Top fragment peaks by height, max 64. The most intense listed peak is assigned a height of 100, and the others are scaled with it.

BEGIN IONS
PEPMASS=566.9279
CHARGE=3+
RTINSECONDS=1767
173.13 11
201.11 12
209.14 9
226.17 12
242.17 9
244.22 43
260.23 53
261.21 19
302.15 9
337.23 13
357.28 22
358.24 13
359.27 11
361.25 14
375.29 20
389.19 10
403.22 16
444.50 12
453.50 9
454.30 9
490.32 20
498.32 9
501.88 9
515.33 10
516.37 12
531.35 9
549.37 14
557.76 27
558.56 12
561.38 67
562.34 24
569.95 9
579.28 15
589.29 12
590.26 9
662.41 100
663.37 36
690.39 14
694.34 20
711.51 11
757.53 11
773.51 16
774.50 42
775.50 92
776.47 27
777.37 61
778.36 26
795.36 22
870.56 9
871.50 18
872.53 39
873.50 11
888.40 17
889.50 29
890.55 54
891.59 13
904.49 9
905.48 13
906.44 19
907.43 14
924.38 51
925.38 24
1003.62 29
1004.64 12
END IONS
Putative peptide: N(deam)GYKDDTELTADDLK
Conf.: highly likely
Modifications: deamidation on N1; Molecular formula: C71H111N17O31; Precursor error: -0.8 ppm; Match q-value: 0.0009; Neutral mass: 1697.762 Da; Order taken from the database: N1-G2, Y3-D5, L14-K15
Ions assigned:
mz,ion
662.41,y6
775.50,y7
561.38,y5
260.23,y2
924.38,b8
663.37,y6+i
776.47,y7+i
925.38,b8+i
562.34,y5+i
795.36,b7
357.28,y3-H2O
490.32,y4
694.34,b6
375.29,y3
906.44,b8-H2O
579.28,b5
907.43,b8-H2O+i
711.51,b13-H2O^2
173.13,b2
904.49,y8
569.95,b10^2

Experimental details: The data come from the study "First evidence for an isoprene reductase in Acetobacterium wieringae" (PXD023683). Sample conditions: organism: enrichment culture (Acetobacterium wieringae and Comamonas sp.); material: cells; medium: H2/bicarbonate minimal medium; treatment: isoprene; time: 10 days. Digestion: trypsin. Peptides were fragmented with HCD and the spectra were recorded on Orbitrap Fusion Lumos. Low-resolution MS/MS; allow 0.5 m/z on fragment masses.